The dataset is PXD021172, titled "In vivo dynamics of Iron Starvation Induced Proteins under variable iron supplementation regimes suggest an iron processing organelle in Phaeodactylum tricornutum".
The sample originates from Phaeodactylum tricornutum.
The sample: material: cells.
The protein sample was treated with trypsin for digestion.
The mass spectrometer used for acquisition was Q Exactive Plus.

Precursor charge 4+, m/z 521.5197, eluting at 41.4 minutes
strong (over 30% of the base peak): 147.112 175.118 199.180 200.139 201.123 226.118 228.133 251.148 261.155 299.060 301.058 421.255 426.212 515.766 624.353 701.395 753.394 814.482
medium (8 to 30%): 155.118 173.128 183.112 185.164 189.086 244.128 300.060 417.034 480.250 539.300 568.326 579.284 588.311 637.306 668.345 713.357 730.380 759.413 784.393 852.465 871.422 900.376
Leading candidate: [Carbamidomethyl]-LLHFLEGGEAGARGDEINK (0.35); alternatively LLH[Carbamidomethyl]FLEGGEAGARGDEINK (0.05)
These differ only in where the modification sits.
Precursor neutral mass: 2082.050 Da
Ions assigned (best match): 147.112: y1 | 261.155: y2 | 480.250: y9++ | 515.766: y10++ | 637.306: y13++ | 421.255: b3 | 568.326: b4 | 244.128: y2-NH3